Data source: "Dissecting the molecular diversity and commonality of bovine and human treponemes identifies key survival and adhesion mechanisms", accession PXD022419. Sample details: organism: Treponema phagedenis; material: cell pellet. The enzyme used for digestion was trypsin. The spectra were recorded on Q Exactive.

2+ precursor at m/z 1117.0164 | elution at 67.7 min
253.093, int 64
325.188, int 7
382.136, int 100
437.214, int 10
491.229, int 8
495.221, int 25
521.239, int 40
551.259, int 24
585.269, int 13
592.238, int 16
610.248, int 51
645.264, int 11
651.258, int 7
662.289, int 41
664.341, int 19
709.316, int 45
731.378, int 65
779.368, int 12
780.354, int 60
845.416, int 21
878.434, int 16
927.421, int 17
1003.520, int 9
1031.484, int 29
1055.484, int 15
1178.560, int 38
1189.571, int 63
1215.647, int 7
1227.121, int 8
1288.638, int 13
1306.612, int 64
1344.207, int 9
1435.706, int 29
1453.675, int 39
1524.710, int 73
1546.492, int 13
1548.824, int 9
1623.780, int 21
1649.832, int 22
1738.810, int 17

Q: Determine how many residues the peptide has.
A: Residue count: 21.

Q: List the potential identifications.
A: DHEIDVAFGAFGENPIGMADK (99%)

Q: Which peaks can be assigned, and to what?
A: {"521.24": "y5", "731.38": "y7", "845.42": "y8", "1031.48": "y10", "1178.56": "y11", "1306.61": "y13", "1453.68": "y14", "1524.71": "y15", "1623.78": "y16", "1738.81": "y17", "253.09": "b2", "382.14": "b3", "495.22": "b4", "610.25": "b5", "709.32": "b6", "780.35": "b7", "927.42": "b8", "1055.48": "b10", "592.24": "b5-H2O", "325.19": "int. NPI", "585.27": "int. PIGMAD"}

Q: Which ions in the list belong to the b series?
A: b2, b3, b4, b5, b6, b7, b8 and b10.

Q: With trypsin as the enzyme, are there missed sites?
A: There are none.